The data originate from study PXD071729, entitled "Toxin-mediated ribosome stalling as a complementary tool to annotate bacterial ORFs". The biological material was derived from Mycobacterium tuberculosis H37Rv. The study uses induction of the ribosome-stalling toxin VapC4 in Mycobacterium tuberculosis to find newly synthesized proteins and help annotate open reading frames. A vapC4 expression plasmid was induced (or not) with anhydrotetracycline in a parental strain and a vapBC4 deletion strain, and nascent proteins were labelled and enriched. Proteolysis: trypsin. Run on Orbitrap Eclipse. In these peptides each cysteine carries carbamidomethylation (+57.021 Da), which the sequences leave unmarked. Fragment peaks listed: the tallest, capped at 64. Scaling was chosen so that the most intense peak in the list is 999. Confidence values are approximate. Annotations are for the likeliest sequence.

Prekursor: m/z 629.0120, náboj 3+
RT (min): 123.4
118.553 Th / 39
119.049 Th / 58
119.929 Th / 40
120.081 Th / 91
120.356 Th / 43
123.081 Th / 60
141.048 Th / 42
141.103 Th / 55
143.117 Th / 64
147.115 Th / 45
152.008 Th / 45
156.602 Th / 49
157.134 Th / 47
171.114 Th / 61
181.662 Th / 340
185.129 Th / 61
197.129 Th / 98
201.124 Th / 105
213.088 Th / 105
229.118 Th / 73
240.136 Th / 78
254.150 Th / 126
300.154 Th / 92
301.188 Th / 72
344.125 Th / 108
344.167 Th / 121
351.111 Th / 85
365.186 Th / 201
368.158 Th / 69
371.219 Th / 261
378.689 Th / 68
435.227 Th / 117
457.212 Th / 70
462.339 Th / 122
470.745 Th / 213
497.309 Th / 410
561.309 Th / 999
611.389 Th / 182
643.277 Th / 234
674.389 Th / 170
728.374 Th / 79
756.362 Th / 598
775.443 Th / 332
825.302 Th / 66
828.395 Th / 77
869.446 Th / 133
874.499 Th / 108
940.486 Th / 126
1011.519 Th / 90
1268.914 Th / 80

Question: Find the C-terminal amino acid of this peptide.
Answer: That is lysine (K).

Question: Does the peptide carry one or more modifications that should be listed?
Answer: Yes, modified as follows: oxidation on M16.

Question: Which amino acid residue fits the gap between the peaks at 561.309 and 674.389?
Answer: That is a gap of 113.080, so it matches leucine or isoleucine (L/I) (residue mass 113.084).

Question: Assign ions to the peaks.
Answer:
* 147.115 = y1 +K
* 365.186 = y3 +M[+15.9949]A
* 561.309 = y5 +PV
* 674.389 = y6 +I
* 775.443 = y7 +T
* 874.499 = y8 +V
* 213.088 = b2 +PD
* 344.125 = b3 +M
* 457.212 = b4 +I
* 643.277 = b6 +EG
* 756.362 = b7 +I
* 869.446 = b8 +I
* 940.486 = b9 +A
* 1011.519 = b10 +A
* 201.124 = y2-NH3
* 301.188 = y3-CH4SO
* 497.309 = y5-CH4SO
* 143.117 = int GI-CO
* 157.134 = int IA-CO
* 171.114 = int GI
* 185.129 = int IA
* 197.129 = int PV
* 300.154 = int IEG
* 344.167 = int PVM[+15.9949]

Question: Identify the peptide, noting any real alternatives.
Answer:
- PDMIEGIIAAVTIPVM[+15.9949]AK (almost certain)

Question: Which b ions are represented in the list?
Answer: b2, b3, b4, b6, b7, b8, b9 and b10.

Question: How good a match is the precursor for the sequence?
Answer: +2.2 ppm, based on a calculated m/z of 629.0106.

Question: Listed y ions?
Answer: y1, y3, y5, y6, y7 and y8.